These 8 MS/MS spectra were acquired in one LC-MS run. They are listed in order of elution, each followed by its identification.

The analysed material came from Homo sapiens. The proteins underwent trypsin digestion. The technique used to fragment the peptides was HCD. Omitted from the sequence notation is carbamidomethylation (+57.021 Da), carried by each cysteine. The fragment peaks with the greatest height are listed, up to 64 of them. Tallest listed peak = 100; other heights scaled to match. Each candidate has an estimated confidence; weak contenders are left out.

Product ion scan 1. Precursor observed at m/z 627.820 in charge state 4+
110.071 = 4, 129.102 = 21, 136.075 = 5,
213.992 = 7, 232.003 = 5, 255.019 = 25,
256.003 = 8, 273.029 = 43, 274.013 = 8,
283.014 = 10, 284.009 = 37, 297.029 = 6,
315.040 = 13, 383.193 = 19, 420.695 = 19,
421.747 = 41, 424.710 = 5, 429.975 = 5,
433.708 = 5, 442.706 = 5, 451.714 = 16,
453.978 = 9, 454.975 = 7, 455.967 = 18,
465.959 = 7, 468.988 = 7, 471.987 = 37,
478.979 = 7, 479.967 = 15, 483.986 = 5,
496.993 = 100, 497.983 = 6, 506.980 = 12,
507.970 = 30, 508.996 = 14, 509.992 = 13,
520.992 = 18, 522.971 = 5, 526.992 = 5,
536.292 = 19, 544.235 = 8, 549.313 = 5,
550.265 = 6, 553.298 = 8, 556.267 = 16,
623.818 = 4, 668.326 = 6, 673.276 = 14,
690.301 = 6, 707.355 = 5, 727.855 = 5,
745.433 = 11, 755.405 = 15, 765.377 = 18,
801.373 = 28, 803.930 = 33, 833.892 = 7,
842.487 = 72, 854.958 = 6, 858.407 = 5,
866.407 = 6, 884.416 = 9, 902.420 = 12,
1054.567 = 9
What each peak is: y4 at 549.313 | y6 at 745.433 | y7 at 842.487 | y7 2+ at 421.747 | y9 at 1054.567 | y13 2+ at 755.405 | y14 2+ at 803.930 | y14 3+ at 536.292 | b4 at 544.235 | b5 at 673.276 | b6 at 801.373 | b7 at 902.420 | b7 2+ at 451.714 | b12 2+ at 727.855 | b14 2+ at 833.892 | b14 3+ at 556.267 | b7-H2O at 884.416 | b7-H2O 2+ at 442.706 | int(PPETK) at 553.298 | int(PETKPD) at 668.326
Suggested sequence: REEEEKTPPETKPDPPVNFLR
Confidence in the match: 0.90
Calculated mass: 2507.2656 Da; Intensity explained: 36%; Residues whose order the peaks leave open: R1-E4, P9-K12, P13-D14, P16-V17, N18-R21

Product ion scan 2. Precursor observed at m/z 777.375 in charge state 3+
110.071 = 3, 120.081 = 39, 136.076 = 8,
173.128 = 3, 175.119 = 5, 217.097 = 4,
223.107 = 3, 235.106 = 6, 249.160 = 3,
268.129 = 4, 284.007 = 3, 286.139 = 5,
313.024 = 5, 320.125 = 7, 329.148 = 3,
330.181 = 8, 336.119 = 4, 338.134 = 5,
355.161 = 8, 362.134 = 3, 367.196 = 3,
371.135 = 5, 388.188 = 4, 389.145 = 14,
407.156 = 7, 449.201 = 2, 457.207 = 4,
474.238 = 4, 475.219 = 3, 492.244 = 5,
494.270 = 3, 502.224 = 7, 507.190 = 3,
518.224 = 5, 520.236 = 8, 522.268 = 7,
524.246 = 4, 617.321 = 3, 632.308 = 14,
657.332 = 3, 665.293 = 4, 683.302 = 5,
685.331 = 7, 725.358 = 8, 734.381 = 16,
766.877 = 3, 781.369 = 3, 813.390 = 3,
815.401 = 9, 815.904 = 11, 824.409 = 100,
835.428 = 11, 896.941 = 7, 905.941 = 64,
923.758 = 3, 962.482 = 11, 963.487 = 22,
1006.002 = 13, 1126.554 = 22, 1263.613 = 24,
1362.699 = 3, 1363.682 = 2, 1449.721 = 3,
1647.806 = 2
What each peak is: y1 at 175.119 | y4 at 524.246 | y6 at 734.381 | y7 at 835.428 | y8 at 963.487 | y9 at 1126.554 | y10 at 1263.613 | y10 2+ at 632.308 | y12 at 1449.721 | y12 2+ at 725.358 | y14 at 1647.806 | y14 2+ at 824.409 | y15 2+ at 905.941 | y16 2+ at 962.482 | y17 2+ at 1006.002 | b3 at 320.125 | b4 at 407.156 | b5 at 520.236 | b6 at 683.302 | y13-H2O 2+ at 766.877 | y14-H2O 2+ at 815.401 | y15-H2O 2+ at 896.941 | b4-H2O at 389.145 | b5-H2O at 502.224 | b6-H2O at 665.293 | a5 at 492.244 | int(FS-H2O) at 217.097 | int(FS) at 235.106 | int(PTS-H2O) at 268.129 | int(PTS) at 286.139 | int(YPTS) at 449.201 | int(PTSVH) at 522.268 | int(PTSVHY) at 685.331 | imm H at 110.071 | imm F at 120.081 | imm Y at 136.076 | y14-H2O 2+ 13C at 815.904
Suggested sequence: GDFSLYPTSVHYQTPLGYER
Confidence in the match: 0.99
Calculated mass: 2329.1015 Da; Intensity explained: 83%; Residues whose order the peaks leave open: G1-F3, P7-T8, S9-V10, P15-L16, G17-E19

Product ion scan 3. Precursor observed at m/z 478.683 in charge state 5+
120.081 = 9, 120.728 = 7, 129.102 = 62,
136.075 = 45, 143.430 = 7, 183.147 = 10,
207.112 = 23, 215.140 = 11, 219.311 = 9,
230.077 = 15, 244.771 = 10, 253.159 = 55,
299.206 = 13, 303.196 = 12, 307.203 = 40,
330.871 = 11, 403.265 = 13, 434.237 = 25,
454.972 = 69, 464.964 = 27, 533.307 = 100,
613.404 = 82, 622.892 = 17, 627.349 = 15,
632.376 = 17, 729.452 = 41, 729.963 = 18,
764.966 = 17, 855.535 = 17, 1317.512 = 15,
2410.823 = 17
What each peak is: y3 at 403.265 | y5 at 613.404 | y5 2+ at 307.203 | y7 at 855.535 | y12 2+ at 729.452 | y13 2+ at 764.966 | b4 at 434.237 | b5 at 533.307 | b6 at 632.376 | y1-H2O at 129.102 | a2 at 207.112 | int(TI) at 215.140 | int(ND) at 230.077 | int(KAV) at 299.206 | imm F at 120.081 | imm Y at 136.075
Suggested sequence: AYKAVVNDATIFKLELPLKQK
Confidence in the match: 0.90
Calculated mass: 2388.3781 Da; Intensity explained: 64%; Residues whose order the peaks leave open: A1-A4, N7-D8, T10-L14, E15-L16, P17-L18, K19-K21

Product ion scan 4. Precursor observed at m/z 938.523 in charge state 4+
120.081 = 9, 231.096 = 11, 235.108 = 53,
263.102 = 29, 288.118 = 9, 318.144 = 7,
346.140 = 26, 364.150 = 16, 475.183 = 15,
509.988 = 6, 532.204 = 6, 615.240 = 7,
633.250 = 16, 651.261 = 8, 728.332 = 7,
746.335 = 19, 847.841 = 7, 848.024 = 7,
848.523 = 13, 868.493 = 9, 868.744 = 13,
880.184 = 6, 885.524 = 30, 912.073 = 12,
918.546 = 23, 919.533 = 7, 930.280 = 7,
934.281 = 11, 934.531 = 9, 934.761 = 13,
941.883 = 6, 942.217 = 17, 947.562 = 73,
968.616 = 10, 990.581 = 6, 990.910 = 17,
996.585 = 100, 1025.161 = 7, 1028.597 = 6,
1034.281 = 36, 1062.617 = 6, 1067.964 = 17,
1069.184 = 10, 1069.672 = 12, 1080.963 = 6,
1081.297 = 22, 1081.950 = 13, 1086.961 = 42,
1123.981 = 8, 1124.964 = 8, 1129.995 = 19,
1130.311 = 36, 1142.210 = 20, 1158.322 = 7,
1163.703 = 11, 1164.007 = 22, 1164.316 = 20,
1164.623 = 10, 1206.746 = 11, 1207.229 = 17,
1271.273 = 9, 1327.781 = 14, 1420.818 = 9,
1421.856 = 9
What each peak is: y15 2+ at 848.024 | y16 2+ at 912.073 | y17 2+ at 968.616 | y18 2+ at 1025.161 | y20 2+ at 1142.210 | y21 2+ at 1206.746 | y23 2+ at 1327.781 | y23 3+ at 885.524 | y24 3+ at 918.546 | y25 2+ at 1420.818 | y25 3+ at 947.562 | y26 3+ at 996.585 | y27 3+ at 1034.281 | y28 3+ at 1067.964 | y29 3+ at 1086.961 | y30 3+ at 1129.995 | b2 at 263.102 | b3 at 364.150 | b6 at 651.261 | b3-H2O at 346.140 | b4-H2O at 475.183 | b5-H2O at 532.204 | b6-H2O at 633.250 | b7-H2O at 746.335 | a2 at 235.108 | p-NH3 4+ at 934.281 | int(TE) at 231.096 | int(TEG) at 288.118 | imm F at 120.081 | y15 2+ 13C at 848.523 | p-NH3 4+ 13C at 934.531
Suggested sequence: DFTEGTLFSVNQEFSLIKNAKVQKRGKINLIGR
Confidence in the match: 0.90
Calculated mass: 3750.0581 Da; Intensity explained: 65%; Residues whose order the peaks leave open: D1-F2, N11-Q12, F14-S15, N19-R33

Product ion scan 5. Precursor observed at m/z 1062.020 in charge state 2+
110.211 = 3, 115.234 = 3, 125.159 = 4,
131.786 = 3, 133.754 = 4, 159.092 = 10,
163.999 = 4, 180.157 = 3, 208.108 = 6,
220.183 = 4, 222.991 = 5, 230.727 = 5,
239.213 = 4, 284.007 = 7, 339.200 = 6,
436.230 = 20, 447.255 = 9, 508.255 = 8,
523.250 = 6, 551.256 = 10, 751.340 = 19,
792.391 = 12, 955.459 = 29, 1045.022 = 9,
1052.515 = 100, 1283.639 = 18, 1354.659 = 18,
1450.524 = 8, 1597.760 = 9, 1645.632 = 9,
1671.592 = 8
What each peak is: y4 at 436.230 | y5 at 551.256 | y7 at 792.391 | y8 at 955.459 | y11 at 1283.639 | y12 at 1354.659 | y14 at 1597.760 | b3 at 339.200 | b2-H2O at 208.108 | b4-NH3 at 508.255 | b6-NH3 at 751.340 | p-H2O 2+ at 1052.515 | imm W at 159.092
Suggested sequence: QPLWNEATQVYQLDFGGR at M+1
Confidence in the match: 0.90
Calculated mass: 2121.0280 Da; Intensity explained: 73%; Residues whose order the peaks leave open: Q1-L3, N5-E6, T8-V10, Q12-L13, F15-R18

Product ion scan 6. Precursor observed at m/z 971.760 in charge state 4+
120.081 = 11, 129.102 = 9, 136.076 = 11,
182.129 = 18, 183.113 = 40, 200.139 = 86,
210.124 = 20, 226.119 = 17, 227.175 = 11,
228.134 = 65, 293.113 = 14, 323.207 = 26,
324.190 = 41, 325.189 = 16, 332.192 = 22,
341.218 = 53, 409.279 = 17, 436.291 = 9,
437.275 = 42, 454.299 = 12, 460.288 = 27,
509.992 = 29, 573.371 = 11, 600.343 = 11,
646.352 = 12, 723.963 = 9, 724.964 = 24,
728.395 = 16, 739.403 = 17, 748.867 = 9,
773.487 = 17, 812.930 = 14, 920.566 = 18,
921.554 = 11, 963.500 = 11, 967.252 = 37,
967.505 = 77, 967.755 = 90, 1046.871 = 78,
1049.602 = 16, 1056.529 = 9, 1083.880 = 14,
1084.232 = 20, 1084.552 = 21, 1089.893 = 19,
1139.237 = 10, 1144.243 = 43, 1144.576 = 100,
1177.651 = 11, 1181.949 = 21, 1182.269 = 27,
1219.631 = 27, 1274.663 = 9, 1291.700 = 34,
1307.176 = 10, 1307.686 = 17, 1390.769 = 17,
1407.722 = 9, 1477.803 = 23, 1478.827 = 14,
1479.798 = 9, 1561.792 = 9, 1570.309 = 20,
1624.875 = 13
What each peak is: y3 at 332.192 | y4 at 460.288 | y5 at 573.371 | y7 at 773.487 | y8 at 920.566 | y9 at 1049.602 | y10 at 1177.651 | y11 at 1291.700 | y11 2+ at 646.352 | y12 at 1390.769 | y13 at 1477.803 | y13 2+ at 739.403 | y14 at 1624.875 | y14 2+ at 812.930 | y23 2+ at 1307.176 | y25 2+ at 1407.722 | y28 3+ at 1046.871 | y29 3+ at 1089.893 | y30 3+ at 1144.243 | y31 3+ at 1181.949 | y32 3+ at 1219.631 | b2 at 228.134 | b3 at 341.218 | b4 at 454.299 | y1-H2O at 129.102 | y11-NH3 at 1274.663 | b2-H2O at 210.124 | b3-H2O at 323.207 | b3-NH3 at 324.190 | b4-H2O at 436.291 | b4-NH3 at 437.275 | b5-NH3 at 600.343 | b6-H2O at 728.395 | b13-NH3 at 1479.798 | a2 at 200.139 | p-H2O 4+ at 967.252 | p-NH3 4+ at 967.505 | int(PQ) at 226.119 | int(LL) at 227.175 | int(YE) at 293.113 | int(PQV) at 325.189 | imm F at 120.081 | imm Y at 136.076 | p-NH3 4+ 13C at 967.755 | y30 3+ 13C at 1144.576 | y23 2+ 13C at 1307.686
Suggested sequence: QVLLYEPQVNSPKDFTEGTLFSVNQEFSLIKNAK
Confidence in the match: 0.99
Calculated mass: 3883.0044 Da; Intensity explained: 80%; Residues whose order the peaks leave open: Q1-V2, P7-V9, N10-S11, P12-L20, S28-L29, N32-K34

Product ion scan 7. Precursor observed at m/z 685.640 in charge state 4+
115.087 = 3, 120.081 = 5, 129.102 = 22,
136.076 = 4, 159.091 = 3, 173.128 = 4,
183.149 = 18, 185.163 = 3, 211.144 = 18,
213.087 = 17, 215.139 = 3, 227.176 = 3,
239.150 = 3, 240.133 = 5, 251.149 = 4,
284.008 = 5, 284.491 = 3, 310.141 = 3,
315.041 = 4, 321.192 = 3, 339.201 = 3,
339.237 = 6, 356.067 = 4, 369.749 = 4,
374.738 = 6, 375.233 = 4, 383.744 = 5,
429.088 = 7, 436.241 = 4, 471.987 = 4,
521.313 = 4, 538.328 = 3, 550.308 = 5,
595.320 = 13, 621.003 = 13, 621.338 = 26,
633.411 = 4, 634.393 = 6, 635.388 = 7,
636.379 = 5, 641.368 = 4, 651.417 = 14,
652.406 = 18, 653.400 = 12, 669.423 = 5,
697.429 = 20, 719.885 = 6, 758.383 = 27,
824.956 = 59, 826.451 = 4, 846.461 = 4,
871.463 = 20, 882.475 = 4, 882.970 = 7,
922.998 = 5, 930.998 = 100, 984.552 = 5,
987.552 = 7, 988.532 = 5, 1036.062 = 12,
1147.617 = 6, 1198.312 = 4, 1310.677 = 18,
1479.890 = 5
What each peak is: y4 at 595.320 | y5 at 758.383 | y6 at 871.463 | y6 2+ at 436.241 | y7 at 984.552 | y8 at 1147.617 | y9 at 1310.677 | y10 2+ at 719.885 | y12 2+ at 824.956 | y12 3+ at 550.308 | y13 2+ at 882.475 | y14 2+ at 930.998 | y14 3+ at 621.003 | y15 2+ at 987.552 | y16 2+ at 1036.062 | b6 at 669.423 | b7 2+ at 383.744 | y1-H2O at 129.102 | b2-H2O at 239.150 | b2-NH3 at 240.133 | b2-H2O 2+ at 120.081 | b3-NH3 at 339.201 | b5-H2O at 538.328 | b6-H2O at 651.417 | b6-NH3 at 652.406 | b7-H2O 2+ at 374.738 | b7-NH3 2+ at 375.233 | int(LP-CO) at 183.149 | int(LP) at 211.144 | int(PD) at 213.087 | int(LL) at 227.176 | int(PDP) at 310.141 | int(PLK) at 339.237 | imm Y at 136.076 | y14 3+ 13C at 621.338 | y13 2+ 13C at 882.970
Suggested sequence: QKVLSLPLPDPLKYYLLYYREK
Confidence in the match: 0.99
Calculated mass: 2738.5411 Da; Intensity explained: 77%; Residues whose order the peaks leave open: Q1-L6, P11-L12, Y19-K22

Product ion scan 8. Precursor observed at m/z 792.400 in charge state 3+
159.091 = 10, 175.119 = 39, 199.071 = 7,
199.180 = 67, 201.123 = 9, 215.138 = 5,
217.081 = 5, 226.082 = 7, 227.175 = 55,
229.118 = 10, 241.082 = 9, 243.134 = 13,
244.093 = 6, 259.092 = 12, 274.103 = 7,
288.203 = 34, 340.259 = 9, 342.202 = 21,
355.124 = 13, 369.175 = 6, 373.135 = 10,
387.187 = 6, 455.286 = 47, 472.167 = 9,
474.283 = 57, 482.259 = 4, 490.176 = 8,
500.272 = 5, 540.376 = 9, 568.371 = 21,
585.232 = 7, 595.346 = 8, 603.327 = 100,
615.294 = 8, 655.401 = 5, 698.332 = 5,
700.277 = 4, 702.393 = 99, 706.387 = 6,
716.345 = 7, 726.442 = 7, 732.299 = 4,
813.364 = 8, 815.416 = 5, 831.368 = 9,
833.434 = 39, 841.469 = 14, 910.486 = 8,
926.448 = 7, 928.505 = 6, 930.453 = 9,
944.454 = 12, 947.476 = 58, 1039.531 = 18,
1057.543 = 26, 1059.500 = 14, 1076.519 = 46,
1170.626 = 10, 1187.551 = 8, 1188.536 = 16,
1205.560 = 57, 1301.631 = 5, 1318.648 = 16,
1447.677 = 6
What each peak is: y1 at 175.119 | y2 at 288.203 | y3 at 474.283 | y4 at 603.327 | y5 at 702.393 | y6 at 833.434 | y7 at 947.476 | y8 at 1076.519 | y9 at 1205.560 | y10 at 1318.648 | y11 at 1447.677 | b2 at 227.175 | b3 at 340.259 | b4 at 455.286 | b5 at 568.371 | b6 at 655.401 | b7 at 726.442 | b8 at 841.469 | b9 at 928.505 | b10 at 1057.543 | b11 at 1170.626 | y6-H2O at 815.416 | y7-NH3 at 930.453 | y8-NH3 at 1059.500 | y9-H2O at 1187.551 | y9-NH3 at 1188.536 | y10-NH3 at 1301.631 | b9-H2O at 910.486 | b10-H2O at 1039.531 | a2 at 199.180 | a5 at 540.376 | int(SE-H2O) at 199.071 | int(IS) at 201.123 | int(EI-CO) at 215.138 | int(SE) at 217.081 | int(EN-H2O) at 226.082 | int(LD) at 229.118 | int(EE-H2O) at 241.082 | int(EI) at 243.134 | int(EN) at 244.093 | int(EE) at 259.092 | int(SAD) at 274.103 | int(ILD) at 342.202 | int(EEN-H2O) at 355.124 | int(EEN) at 373.135 | int(DISA) at 387.187 | imm W at 159.091
Suggested sequence: LILDISADSEIEENMVEWLR
Confidence in the match: 0.99
Calculated mass: 2374.1726 Da; Intensity explained: 90%; Residues whose order the peaks leave open: none